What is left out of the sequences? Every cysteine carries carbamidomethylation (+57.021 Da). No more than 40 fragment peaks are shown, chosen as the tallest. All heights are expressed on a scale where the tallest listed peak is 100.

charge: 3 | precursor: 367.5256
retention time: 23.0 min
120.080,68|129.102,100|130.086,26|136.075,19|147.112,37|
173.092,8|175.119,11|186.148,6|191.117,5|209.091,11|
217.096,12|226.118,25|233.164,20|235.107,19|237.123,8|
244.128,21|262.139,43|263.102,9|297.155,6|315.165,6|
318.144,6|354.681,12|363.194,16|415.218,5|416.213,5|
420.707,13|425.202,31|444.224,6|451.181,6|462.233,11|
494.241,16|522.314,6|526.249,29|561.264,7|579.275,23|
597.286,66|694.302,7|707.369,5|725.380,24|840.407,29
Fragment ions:
mz,ion
147.112,y1
262.139,y2
425.202,y3
526.249,y4
597.286,y5
725.380,y6
363.194,y6^2
840.407,y7
420.707,y7^2
494.241,y8^2
129.102,y1-18
130.086,y1-17
244.128,y2-18
579.275,y5-18
707.369,y6-18
354.681,y6-17^2
233.164,a2
173.092,internal-AT
235.107,internal-FD-28
263.102,internal-FD
315.165,internal-DKA
416.213,internal-DKAT
451.181,internal-ATYD
462.233,internal-FDKA
120.080,immonium F
136.075,immonium Y
Shortlist:
1. LFDKATYDK: 0.99
PTMs: none
Share of listed intensity explained: 85%
Cleavages seen: 8 of 8
Protein match: Small ribosomal subunit protein eS25 (RPS25, P62851)
Location: 49-57
Observed mass: 1099.555 Da

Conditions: Source species: Homo sapiens. Conditions of this sample: clinical group: histologically normal; time: fetal; material: testis; extract: basic reversed-phase peptide fractionation; method: basic reversed-phase fractionation, LTQ Orbitrap Elite; fraction: 04. Dissociation method: HCD.